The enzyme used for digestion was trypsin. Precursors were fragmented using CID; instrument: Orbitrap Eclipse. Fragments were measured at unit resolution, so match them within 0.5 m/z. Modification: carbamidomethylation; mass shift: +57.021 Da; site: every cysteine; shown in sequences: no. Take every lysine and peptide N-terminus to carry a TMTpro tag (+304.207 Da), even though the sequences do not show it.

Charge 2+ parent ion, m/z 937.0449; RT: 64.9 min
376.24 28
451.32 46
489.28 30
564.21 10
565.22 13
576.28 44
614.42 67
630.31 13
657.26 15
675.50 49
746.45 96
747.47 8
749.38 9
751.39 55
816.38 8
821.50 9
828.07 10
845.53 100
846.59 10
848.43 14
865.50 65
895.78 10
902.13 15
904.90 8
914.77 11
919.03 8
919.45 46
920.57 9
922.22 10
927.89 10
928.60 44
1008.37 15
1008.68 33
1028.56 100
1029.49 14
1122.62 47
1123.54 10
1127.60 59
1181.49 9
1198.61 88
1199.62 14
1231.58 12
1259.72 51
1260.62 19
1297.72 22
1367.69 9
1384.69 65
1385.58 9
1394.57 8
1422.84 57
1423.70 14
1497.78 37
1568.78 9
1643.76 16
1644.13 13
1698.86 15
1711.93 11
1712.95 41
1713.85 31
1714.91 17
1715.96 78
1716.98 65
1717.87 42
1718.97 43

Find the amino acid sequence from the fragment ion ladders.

For the precursor at m/z 937.0449 in charge state 2+, the neutral mass is 1872.075 Da.

y-ion series, C-terminus onward, starting at 19.018 (water plus a proton):
y1 451.32: +432.30 = K(+304.21)
y2 614.42: +163.10 = Y
y3 751.39: +136.97 = H
y4 865.50: +114.11 = N
y5 1028.56: +163.06 = Y
y6 1127.60: +99.04 = V
y7 1198.61: +71.01 = A
y8 1297.72: +99.11 = V
y9 1384.69: +86.97 = S
y10 1497.78: +113.09 = L/I
Subtracting the last y ion from MH+: 375.30 = A with the terminal +304.21

b series, read from the N-terminus, starting from a proton (1.007):
b1 376.24: +375.23 = A with the terminal +304.21
b2 489.28: +113.04 = L/I
b3 576.28: +87.00 = S
b4 675.50: +99.22 = V
b5 746.45: +70.95 = A
b6 845.53: +99.08 = V
b7 1008.68: +163.15 = Y
b8 1122.62: +113.94 = N
b9 1259.72: +137.10 = H
b10 1422.84: +163.12 = Y
Taking water and the last b ion from MH+ leaves 432.23 = K(+304.21)

The peptide in the match is ALSVAVYNHYK, at 1872.075 Da by calculation. The steps do not tell L from I, so the letters chosen there are not shown by the ladders.

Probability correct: 99%
Fragment ions: 451.32 (y1); 614.42 (y2); 751.39 (y3); 865.50 (y4); 1028.56 (y5); 1127.60 (y6); 564.21 (y6++); 1198.61 (y7); 1297.72 (y8); 1384.69 (y9); 1497.78 (y10); 749.38 (y10++); 376.24 (b1); 489.28 (b2); 576.28 (b3); 675.50 (b4); 746.45 (b5); 845.53 (b6); 1008.68 (b7); 1122.62 (b8); 1259.72 (b9); 630.31 (b9++); 1422.84 (b10); 848.43 (y4-NH3); 1367.69 (y9-NH3); 927.89 (precursor-H2O++); 747.47 (b5 M+1); 846.59 (b6 M+1); 1029.49 (y5 M+1); 1123.54 (b8 M+1); 1199.62 (y7 M+1); 1260.62 (b9 M+1); 1385.58 (y9 M+1); 1423.70 (b10 M+1)